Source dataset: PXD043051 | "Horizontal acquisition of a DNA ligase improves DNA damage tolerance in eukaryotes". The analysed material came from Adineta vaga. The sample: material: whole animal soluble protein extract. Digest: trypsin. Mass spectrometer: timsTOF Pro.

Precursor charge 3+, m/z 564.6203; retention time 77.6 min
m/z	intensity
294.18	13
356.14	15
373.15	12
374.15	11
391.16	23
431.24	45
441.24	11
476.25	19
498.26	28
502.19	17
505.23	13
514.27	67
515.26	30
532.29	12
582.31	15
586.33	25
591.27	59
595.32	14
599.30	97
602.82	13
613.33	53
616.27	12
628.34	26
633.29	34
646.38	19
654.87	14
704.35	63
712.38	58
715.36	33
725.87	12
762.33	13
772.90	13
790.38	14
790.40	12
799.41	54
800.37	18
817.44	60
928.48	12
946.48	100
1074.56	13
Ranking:
  LEFDQIEILC[+57.0215]HFK | 99%
Theoretical neutral mass: 1690.8389 Da; Precursor error: +0.1 ppm; Intensity explained: 37%; Bonds covered: 8 of 12; Measured neutral mass: 1690.839 Da; Residues whose order the peaks leave open: L1-D4, F12-K13
Peaks accounted for:
m/z 294.18: y2
m/z 391.16: internal-FDQ
m/z 431.24: y3
m/z 505.23: b4
m/z 591.27: y4
m/z 616.27: b5-NH3
m/z 633.29: b5
m/z 704.35: y5
m/z 817.44: y6
m/z 928.48: y7-H2O
m/z 946.48: y7
Another precursor seems to contribute: REIDVWFKPEEILTWHR (4+), giving y3 498.26, y4 599.30, b5 613.33, b6 799.41